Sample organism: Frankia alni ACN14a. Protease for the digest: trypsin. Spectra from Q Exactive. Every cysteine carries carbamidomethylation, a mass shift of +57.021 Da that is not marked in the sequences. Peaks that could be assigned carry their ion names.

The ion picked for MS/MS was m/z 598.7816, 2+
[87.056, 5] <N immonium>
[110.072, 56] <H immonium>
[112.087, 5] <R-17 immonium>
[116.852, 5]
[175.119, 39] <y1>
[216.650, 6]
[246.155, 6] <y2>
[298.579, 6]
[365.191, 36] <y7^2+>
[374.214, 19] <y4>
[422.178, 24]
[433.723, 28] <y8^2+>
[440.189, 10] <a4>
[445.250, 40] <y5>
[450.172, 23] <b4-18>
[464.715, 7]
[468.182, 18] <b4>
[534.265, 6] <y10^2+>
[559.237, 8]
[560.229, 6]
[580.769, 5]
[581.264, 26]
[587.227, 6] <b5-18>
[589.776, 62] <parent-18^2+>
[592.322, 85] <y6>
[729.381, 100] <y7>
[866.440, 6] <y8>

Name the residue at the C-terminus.
R, that is, arginine.

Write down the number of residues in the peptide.
The peptide is 11 residues long.

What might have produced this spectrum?
ESNHHFAGAAR, 99%

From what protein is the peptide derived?
ATPase involved in chromosome partitioning (FRAAL4238, Q0RHZ3), residues 266 to 276.

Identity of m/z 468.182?
m/z 468.182 = b4; the first 4 residues (ESNH), charge 1+.

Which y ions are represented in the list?
y1, y2, y4, y5, y6, y7, y8 and y10.